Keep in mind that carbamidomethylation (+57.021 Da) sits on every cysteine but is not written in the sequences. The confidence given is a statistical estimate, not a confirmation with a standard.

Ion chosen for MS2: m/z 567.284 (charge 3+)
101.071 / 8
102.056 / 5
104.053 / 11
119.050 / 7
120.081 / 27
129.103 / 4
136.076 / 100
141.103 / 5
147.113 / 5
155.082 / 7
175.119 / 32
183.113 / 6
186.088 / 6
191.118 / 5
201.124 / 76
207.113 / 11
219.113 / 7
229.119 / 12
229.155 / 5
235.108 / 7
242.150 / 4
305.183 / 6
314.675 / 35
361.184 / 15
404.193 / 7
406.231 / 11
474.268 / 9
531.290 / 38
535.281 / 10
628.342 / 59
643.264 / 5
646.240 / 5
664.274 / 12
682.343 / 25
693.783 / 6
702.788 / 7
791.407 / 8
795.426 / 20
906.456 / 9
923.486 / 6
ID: FAGQMEIQLFETSAK
Assignment confidence: 99%
Competing matches: none in contention
Molecular formula: C76H118N18O24S
Intensity explained: 38%
Backbone bonds with an ion: 9 of 14
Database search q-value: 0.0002
Precursor neutral mass: 1698.830 Da
Residues whose order the peaks leave open: F1-A2, G3-Q4, M5-E6, F10-E11, S13-A14
Peak identities: 201.124 = y2-NH3, 120.081 = imm. F, 682.343 = y6, 795.426 = y7, 664.274 = b6, 406.231 = y4, 104.053 = imm. M, 906.456 = y8-NH3, 101.071 = imm. Q, 404.193 = b4, 219.113 = b2, 923.486 = y8, 305.183 = y3, 102.056 = imm. E, 191.118 = a2, 147.113 = y1, 129.103 = y1-H2O

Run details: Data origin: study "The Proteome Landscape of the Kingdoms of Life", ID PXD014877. Automated in-StageTip (PreOmics iST) lysis, reduction and alkylation at 95 °C, trypsin/LysC digestion; eukaryotic peptides fractionated into 8 high-pH reversed-phase fractions; nanoLC on uPAC micropillar columns, label-free DDA on Q Exactive HF-X. Conditions of this sample: organism: Gallus gallus; fraction: high-pH fraction 7. The enzyme used for digestion was trypsin. The data were collected using HCD fragmentation.